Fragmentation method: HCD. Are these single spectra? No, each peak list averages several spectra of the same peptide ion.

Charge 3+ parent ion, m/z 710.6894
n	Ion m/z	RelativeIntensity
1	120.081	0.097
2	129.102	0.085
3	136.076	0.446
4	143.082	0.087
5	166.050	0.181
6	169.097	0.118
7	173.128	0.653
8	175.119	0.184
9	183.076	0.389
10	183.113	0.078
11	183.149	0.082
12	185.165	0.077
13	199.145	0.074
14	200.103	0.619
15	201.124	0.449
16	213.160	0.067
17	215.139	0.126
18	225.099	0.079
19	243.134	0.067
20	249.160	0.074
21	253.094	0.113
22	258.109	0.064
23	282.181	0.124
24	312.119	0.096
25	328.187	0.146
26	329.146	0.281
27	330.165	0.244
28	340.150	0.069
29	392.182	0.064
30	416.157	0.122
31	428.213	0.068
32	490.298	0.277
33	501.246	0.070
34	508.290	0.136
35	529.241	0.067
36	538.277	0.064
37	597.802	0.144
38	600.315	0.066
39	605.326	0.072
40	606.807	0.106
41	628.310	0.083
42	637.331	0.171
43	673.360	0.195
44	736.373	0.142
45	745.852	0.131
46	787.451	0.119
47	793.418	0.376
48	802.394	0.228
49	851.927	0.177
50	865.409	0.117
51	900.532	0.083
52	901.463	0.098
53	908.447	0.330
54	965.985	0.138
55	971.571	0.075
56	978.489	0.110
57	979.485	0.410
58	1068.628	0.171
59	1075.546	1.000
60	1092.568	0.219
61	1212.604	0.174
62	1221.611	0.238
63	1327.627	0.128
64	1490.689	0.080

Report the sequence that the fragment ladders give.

Precursor (3+) at m/z 710.6894: neutral mass 2129.046 Da.

y-ion series, C-terminus onward, starting at 19.018 (water plus a proton):
y1 175.119: +156.101 = R
y 490.298: +315.179 = an unassigned stretch
y 605.326: +115.028 = D
y 736.373: +131.047 = M
y 865.409: +129.036 = E
y 978.489: +113.080 = L/I
y 1075.546: +97.057 = P
y 1212.604: +137.058 = H
y 1327.627: +115.023 = D
y 1490.689: +163.062 = Y
The whole peptide (MH+) lies 639.36 above the last y ion, matching an unassigned stretch

b ions in order from the N-terminus, measured from a proton (1.007):
b2 200.103: +199.096 = possibly A + Q
b3 329.146: +129.043 = E
b4 428.213: +99.067 = V

The complement of y 1490.689 lies 212.16 from b 428.213: possibly L/I + V

Sequence with mass gaps: [199.096]EV[212.16]YDHPLEMD[315.179]R. Leu and Ile weigh the same, so both are written L.

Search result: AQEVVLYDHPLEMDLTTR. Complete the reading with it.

The gap of 199.096 is AQ, calculated 199.096.
The gap of 212.16 is VL, calculated 212.152.
The gap of 315.179 is LTT, calculated 315.179.
Peptide mass: 2129.046 Da (calculated).

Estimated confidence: high
Interpreted peaks:
| m/z | ion |
|---|---|
| 175.119 | y1 +R |
| 490.298 | y4 +LTT |
| 605.326 | y5 +D |
| 736.373 | y6 +M |
| 865.409 | y7 +E |
| 978.489 | y8 +L |
| 1075.546 | y9 +P |
| 538.277 | y9^2+ |
| 1212.604 | y10 +H |
| 606.807 | y10^2+ |
| 1327.627 | y11 +D |
| 1490.689 | y12 +Y |
| 745.852 | y12^2+ |
| 802.394 | y13^2+ +L |
| 851.927 | y14^2+ +V |
| 901.463 | y15^2+ +V |
| 965.985 | y16^2+ +E |
| 200.103 | b2 +AQ |
| 329.146 | b3 +E |
| 428.213 | b4 +V |
| 597.802 | y10-18^2+ |
| 183.076 | b2-17 |
| 312.119 | b3-17 |
| 185.165 | int(VL-28) |
| 199.145 | int(VV) |
| 213.160 | int(VL) |
| 215.139 | int(LT) |
| 225.099 | int(DH-28) |
| 243.134 | int(LE) |
| 253.094 | int(DH) |
| 258.109 | int(QE) |
| 328.187 | int(EVV) |
| 330.165 | int(DLT) |
| 392.182 | int(LYD) |
| 416.157 | int(YDH) |
| 529.241 | int(LYDH) |
| 136.076 | immonium Y |